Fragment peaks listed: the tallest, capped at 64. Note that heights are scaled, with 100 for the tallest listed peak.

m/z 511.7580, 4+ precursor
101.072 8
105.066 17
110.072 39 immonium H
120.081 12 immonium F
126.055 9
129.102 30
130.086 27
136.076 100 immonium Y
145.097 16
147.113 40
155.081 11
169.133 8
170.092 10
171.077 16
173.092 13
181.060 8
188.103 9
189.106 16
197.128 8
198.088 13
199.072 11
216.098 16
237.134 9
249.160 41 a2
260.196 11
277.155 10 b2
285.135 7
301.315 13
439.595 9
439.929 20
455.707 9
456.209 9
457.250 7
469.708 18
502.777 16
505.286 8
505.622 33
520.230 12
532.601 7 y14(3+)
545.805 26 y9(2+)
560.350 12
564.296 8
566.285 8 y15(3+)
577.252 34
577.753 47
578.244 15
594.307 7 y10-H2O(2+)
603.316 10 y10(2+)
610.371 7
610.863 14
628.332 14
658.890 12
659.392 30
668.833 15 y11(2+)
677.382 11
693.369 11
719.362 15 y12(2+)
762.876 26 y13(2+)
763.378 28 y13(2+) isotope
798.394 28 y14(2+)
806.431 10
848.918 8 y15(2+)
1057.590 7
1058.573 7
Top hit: YLATASTMDHARHGFLPR
Estimated confidence: probable
Error: -3.9 ppm
Share of listed intensity explained: 35%
Cleavages seen: 8 of 17
Source protein: Myelin basic protein (Mbp, P04370)
Location: 146-163
Taxon: Mus musculus
Precursor neutral mass: 2043.003 Da
Order taken from the database: Y1-L2, H10-R18

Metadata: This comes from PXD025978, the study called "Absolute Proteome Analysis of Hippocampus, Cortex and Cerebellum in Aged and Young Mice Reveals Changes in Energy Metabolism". Material from Mus musculus was analysed. Recorded for this sample: strain: C57BL/10J; extract: SDS lysate, MED FASP LysC and trypsin digest. Proteins were proteolysed with trypsin. The fragmentation method was HCD, and the measurements were made on Q Exactive HF.